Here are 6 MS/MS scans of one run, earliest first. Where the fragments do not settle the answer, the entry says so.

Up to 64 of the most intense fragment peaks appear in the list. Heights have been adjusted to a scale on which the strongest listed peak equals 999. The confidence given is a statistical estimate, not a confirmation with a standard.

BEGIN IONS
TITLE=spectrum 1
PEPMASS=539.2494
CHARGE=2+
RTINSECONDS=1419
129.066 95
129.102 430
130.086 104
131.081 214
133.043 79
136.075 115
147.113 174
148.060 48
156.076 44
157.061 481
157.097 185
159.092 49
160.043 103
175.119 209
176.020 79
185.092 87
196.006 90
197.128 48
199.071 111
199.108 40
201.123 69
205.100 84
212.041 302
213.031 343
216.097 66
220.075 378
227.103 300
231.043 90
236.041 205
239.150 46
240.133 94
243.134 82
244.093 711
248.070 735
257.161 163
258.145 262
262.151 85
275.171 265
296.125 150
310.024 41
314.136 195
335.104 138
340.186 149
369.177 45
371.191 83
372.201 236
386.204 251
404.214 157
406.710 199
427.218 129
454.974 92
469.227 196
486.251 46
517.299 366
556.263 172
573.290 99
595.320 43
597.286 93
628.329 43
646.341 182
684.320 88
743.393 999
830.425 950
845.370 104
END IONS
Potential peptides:
- SC[+57.0215]SPELQ[+0.9840]QK (high, 99%)
PTMs: carbamidomethylation on C2 and deamidation on Q7
Formula: C43H72N12O18S
Intensity explained: 63%
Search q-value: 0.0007
From protein: Carbonyl reductase [NADPH] 1 (CBR1, P16152)
Residues: 149-157
Explained peaks: 147.113 (y1 +K), 275.171 (y2 +Q), 404.214 (y3 +Q[+0.9840]), 517.299 (y4 +L), 646.341 (y5 +E), 743.393 (y6 +P), 372.201 (y6++), 830.425 (y7 +S), 248.070 (b2 +SC[+57.0215]), 335.104 (b3 +S), 129.102 (y1-H2O), 130.086 (y1-NH3), 257.161 (y2-H2O), 258.145 (y2-NH3), 386.204 (y3-H2O), 628.329 (y5-H2O), 406.710 (y7-H2O++), 220.075 (a2), 157.097 (internal-SP-CO), 185.092 (internal-SP), 199.108 (internal-PE-CO), 227.103 (internal-PE), 243.134 (internal-EL), 296.125 (internal-SPE-H2O), 314.136 (internal-SPE), 340.186 (internal-PEL), 371.191 (internal-LQ[+0.9840]Q), 427.218 (internal-SPEL), 469.227 (internal-PELQ[+0.9840]), 597.286 (internal-PELQ[+0.9840]Q), 133.043 (Imm-C(cam))

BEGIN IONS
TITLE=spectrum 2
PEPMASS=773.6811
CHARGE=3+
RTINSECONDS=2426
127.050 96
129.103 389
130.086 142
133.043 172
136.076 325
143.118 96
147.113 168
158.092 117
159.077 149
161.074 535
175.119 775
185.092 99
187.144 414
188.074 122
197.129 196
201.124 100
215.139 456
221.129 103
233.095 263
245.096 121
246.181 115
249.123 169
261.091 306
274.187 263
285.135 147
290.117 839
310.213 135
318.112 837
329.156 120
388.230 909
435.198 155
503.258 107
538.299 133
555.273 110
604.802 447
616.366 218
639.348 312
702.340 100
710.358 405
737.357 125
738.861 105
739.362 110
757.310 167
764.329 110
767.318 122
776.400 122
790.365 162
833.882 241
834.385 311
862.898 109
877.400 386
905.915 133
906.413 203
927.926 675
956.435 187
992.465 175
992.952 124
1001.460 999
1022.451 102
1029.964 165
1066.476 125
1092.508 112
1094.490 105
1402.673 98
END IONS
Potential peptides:
- ME[+57.0215]FTSSC[+57.0215]PNVSERSFDNVR (low, 40%)
- [+57.0215]-MEFTSSC[+57.0215]PNVSERSFDNVR (very low, 30%)
Explained peaks for the leading candidate: 175.119 (y1 +R), 274.187 (y2 +V), 388.230 (y3 +N), 503.258 (y4 +D), 737.357 (y6 +SF), 555.273 (y9++ +SER), 604.802 (y10++ +V), 710.358 (y12++ +PN), 790.365 (y13++ +C[+57.0215]), 833.882 (y14++ +S), 877.400 (y15++ +S), 927.926 (y16++ +T), 1001.460 (y17++ +F), 1094.490 (y18++ +E[+57.0215]), 318.112 (b2 +ME[+57.0215]), 158.092 (y1-NH3), 1092.508 (y9-NH3), 1402.673 (y12-NH3), 992.952 (y17-NH3++), 290.117 (a2), 221.129 (internal-FT-CO), 249.123 (internal-FT), 133.043 (Imm-C(cam)), 834.385 (y14++ 13C)

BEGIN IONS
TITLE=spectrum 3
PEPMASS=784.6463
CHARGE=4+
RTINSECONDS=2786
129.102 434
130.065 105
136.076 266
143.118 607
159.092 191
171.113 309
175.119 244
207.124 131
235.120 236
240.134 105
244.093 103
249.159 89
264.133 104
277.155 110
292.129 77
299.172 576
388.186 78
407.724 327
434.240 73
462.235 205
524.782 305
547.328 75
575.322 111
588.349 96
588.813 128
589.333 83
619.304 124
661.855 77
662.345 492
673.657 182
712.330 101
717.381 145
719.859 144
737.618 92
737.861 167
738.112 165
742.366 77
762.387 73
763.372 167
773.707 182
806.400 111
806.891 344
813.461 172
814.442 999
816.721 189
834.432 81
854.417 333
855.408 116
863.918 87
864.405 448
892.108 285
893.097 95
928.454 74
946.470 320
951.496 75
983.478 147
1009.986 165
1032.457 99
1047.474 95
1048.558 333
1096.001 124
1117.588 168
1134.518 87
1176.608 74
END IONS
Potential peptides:
- GLQYLLEKGDYKDSSDFGAPHPQ[+0.9840]VQSVR (low, 50%)
- GLQYLLEKGDYKDSSDFGAPHPQVQ[+0.9840]SVR (low, 45%)
From protein: Beta-crystallin B2 (CRYBB2, P43320)
Residues: 161-188
Explained peaks for the leading candidate: 175.119 (y1 +R), 588.349 (y5), 717.381 (y6 +Q[+0.9840]), 814.442 (y7 +P), 407.724 (y7++), 951.496 (y8 +H), 1048.558 (y9 +P), 524.782 (y9++), 1176.608 (y11 +GA), 588.813 (y11++), 662.345 (y12++ +F), 719.859 (y13++ +D), 763.372 (y14++ +S), 806.891 (y15++ +S), 864.405 (y16++ +D), 928.454 (y17++ +K), 619.304 (y17+++), 1009.986 (y18++ +Y), 673.657 (y18+++), 1096.001 (y20++ +GD), 773.707 (y21+++ +K), 816.721 (y22+++ +E), 854.417 (y23+++ +L), 892.108 (y24+++ +L), 946.470 (y25+++ +Y), 171.113 (b2 +GL), 299.172 (b3 +Q), 462.235 (b4 +Y), 575.322 (b5 +L), 1117.588 (b10), 762.387 (b13++ +YKD), 855.408 (y16-H2O++), 143.118 (a2), 434.240 (a4), 547.328 (a5), 207.124 (internal-PH-CO), 235.120 (internal-PH), 249.159 (internal-YL-CO), 264.133 (internal-QY-CO), 277.155 (internal-YL), 292.129 (internal-QY), 136.076 (Imm-Y)

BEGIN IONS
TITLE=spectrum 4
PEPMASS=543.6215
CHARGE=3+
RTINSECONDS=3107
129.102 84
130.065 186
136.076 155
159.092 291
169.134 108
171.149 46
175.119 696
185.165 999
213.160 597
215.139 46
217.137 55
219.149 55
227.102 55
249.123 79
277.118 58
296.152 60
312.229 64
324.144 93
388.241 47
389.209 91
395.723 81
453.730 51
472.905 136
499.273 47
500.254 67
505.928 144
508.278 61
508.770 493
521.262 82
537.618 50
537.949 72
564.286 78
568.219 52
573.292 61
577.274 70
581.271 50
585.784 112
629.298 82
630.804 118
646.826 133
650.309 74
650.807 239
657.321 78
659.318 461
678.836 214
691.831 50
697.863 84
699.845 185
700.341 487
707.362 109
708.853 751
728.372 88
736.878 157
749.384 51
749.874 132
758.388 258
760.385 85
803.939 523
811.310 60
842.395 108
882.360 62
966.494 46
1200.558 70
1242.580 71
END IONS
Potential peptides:
- LVVFELENFQGRR and a sodium ion in place of a proton (+21.982 Da), position not fixed by the fragments (fairly high, 90%)
From protein: Beta-crystallin B1 (CRYBB1, P53674)
Residues: 61-73
Explained peaks: 175.119 (y1 +R), 388.241 (y3 +GR), 389.209 (y6++ +NFQ), 453.730 (y7++ +E), 585.784 (y9++ +E[+21.9819]L), 659.318 (y10++ +F), 708.853 (y11++ +V), 472.905 (y11+++), 758.388 (y12++ +V), 505.928 (y12+++), 213.160 (b2 +LV), 312.229 (b3 +V), 966.494 (b8), 499.273 (y4-NH3), 760.385 (y6-NH3), 577.274 (y9-NH3++), 650.309 (y10-H2O++), 650.807 (y10-NH3++), 699.845 (y11-H2O++), 700.341 (y11-NH3++), 749.384 (y12-H2O++), 749.874 (y12-NH3++), 185.165 (a2), 537.618 (p-H2O+++), 537.949 (p-NH3+++)

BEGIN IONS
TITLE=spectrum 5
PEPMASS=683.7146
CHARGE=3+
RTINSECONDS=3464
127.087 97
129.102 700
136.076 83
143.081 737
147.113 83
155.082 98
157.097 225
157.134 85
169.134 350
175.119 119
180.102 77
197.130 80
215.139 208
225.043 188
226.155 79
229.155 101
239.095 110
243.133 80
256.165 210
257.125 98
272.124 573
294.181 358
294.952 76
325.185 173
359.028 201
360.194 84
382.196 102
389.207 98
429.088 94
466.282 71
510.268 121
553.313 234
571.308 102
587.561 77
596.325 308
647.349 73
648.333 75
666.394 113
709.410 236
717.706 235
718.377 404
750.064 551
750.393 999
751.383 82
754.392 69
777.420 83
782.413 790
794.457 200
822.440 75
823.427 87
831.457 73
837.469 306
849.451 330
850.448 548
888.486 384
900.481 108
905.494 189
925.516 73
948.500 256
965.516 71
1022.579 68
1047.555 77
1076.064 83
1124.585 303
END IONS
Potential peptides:
- IAKEEIFGPVQQIMK[+43.0058]FK (fairly high, 85%)
PTMs: carbamylation on K15
Formula: C95H153N23O25S
Intensity explained: 23%
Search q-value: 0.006
From protein: Aldehyde dehydrogenase 1A1 (ALDH1A1, P00352)
Residues: 396-412
Explained peaks: 147.113 (y1 +K), 294.181 (y2 +F), 596.325 (y4 +MK[+43.0058]), 709.410 (y5 +I), 837.469 (y6 +Q), 965.516 (y7 +Q), 571.308 (b5), 831.457 (b7 +IF), 888.486 (b8 +G), 129.102 (y1-H2O), 948.500 (y7-NH3), 1047.555 (y8-NH3), 666.394 (b6-H2O), 157.134 (a2)

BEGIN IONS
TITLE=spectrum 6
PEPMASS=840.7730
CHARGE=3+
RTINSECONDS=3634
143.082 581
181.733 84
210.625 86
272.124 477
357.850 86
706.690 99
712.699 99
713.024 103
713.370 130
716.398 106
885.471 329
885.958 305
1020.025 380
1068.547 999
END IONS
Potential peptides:
- AAELPPGN[+0.9840]YRLVVFELENFQGR (low, 50%)
- AAELPPGNYRLVVFELEN[+0.9840]FQGR (very low, 20%)
- AAELPPGNYRLVVFELENFQ[+0.9840]GR (very low, 15%)
From protein: Beta-crystallin B1 (CRYBB1, P53674)
Residues: 51-72
Explained peaks for the leading candidate: 885.471 (y14++), 1020.025 (y17++ +PGN[+0.9840]), 1068.547 (y18++ +P), 143.082 (b2 +AA), 272.124 (b3 +E)

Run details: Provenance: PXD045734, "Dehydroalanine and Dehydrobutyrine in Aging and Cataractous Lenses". The sample is from Homo sapiens. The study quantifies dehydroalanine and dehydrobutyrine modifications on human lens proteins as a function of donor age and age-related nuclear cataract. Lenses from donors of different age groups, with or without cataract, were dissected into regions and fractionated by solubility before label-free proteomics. Lens regions homogenized and split into water-soluble, urea-soluble and urea-insoluble fractions; reduced, alkylated, trypsin-digested, STAGE-tip cleaned; nanoLC C18 90-min gradient, Q Exactive Plus, data-dependent HCD MS/MS. Conditions of this sample: material: lens fiber cells; extract: urea-insoluble fraction; lens region: cortex. The peptides result from digestion with trypsin. How were the ions fragmented? By HCD.